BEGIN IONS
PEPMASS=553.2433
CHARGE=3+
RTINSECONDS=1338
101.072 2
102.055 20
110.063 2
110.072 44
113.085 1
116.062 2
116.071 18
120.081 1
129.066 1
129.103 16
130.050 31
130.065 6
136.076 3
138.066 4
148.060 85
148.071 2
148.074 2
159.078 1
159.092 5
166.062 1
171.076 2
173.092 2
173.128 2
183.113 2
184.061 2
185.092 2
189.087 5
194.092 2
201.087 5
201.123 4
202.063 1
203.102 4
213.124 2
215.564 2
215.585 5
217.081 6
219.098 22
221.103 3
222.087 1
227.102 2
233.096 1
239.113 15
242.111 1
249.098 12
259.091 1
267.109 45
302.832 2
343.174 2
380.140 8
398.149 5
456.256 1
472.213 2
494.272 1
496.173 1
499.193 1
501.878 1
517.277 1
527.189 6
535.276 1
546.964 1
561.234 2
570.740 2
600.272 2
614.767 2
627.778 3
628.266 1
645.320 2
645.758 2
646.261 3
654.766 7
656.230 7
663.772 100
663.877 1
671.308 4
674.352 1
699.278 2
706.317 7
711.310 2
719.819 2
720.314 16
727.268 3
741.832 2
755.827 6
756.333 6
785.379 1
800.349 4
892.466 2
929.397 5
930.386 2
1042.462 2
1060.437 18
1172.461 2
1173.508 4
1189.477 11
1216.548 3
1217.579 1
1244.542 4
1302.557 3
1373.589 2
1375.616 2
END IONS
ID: HEMEEAQERADIAE (99%)
Modifications: none; Monoisotopic mass: 1656.7050 Da; Precursor error: +1.9 ppm; Matched intensity: 68%; Backbone bonds with an ion: 10 of 13; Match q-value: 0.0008; Order taken from the database: H1-E2, Q7-E8, A10-D11
Fragment matches: y1 +E = 148.06, y2 +A = 219.10, y6 = 674.35, b2 +HE = 267.11, b3 +M = 398.15, b4 +E = 527.19, b5 +E = 656.23, b6 +A = 727.27, b9^2 +QER = 570.74, b11^2 +AD = 663.77, b12^2 +I = 720.31, b13^2 +A = 755.83, y1-H2O = 130.05, y2-H2O = 201.09, y7-H2O = 785.38, y12-H2O = 1373.59, b2-H2O = 249.10, b3-H2O = 380.14, b11-H2O^2 = 654.77, b12-H2O^2 = 711.31, a2 = 239.11, a4 = 499.19, a6 = 699.28, int(EE) = 259.09, int(RAD) = 343.17, int(RADI) = 456.26, int(ERAD) = 472.21, immonium Q = 101.07, immonium E = 102.06, immonium H = 110.07, b13^2 isotope = 756.33

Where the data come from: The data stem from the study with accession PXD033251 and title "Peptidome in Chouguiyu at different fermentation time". In terms of species, the sample is from Siniperca chuatsi. The study profiles the peptidome of Chouguiyu, a traditional fermented mandarin fish, after 0, 4 and 8 days of fermentation, with three samples per time point. It aims to identify ACE inhibitory peptides, their precursor proteins, and the microbes whose proteases may form them. Recorded for this sample: material: fermented fish (Chouguiyu); treatment: spontaneous fermentation; time: 8 days fermentation; extract: peptide extract (0.01 M HCl, ethanol deproteinised). Peptides analyzed as is, no protease digest. How were the spectra acquired? On Q Exactive HF, using HCD.